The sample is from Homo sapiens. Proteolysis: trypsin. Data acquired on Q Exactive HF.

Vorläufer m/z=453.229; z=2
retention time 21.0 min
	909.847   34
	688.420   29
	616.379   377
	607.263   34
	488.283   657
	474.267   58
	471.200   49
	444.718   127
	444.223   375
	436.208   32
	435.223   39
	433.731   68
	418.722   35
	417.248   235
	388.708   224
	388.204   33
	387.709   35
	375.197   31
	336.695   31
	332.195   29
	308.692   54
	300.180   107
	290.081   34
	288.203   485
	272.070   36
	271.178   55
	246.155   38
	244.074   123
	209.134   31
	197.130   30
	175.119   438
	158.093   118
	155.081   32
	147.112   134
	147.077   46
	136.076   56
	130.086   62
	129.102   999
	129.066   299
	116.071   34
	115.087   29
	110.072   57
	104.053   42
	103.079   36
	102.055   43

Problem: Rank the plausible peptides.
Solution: EC[Carbamidomethyl]KAELR
Probability: 99%

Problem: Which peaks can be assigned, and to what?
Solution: a1+ = 102.055 | y1-NH3+ = 158.093 | y1+ = 175.119 | y2-NH3+ = 271.178 | b2-H2O+ = 272.070 | y2+ = 288.203 | b2+ = 290.081 | y5-NH3++ = 300.180 | y5++ = 308.692 | y6++ = 388.708 | y3+ = 417.248 | prec-H2O++ = 444.223 | prec-NH3++ = 444.718 | b4-H2O+ = 471.200 | y4+ = 488.283 | y5+ = 616.379

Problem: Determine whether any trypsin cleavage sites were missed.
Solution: 1 altogether: after K3.

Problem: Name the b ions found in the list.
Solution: b2.

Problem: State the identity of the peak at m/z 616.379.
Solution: m/z 616.379 is labelled y5+, which refers to the last 5 residues (KAELR), charge 1+.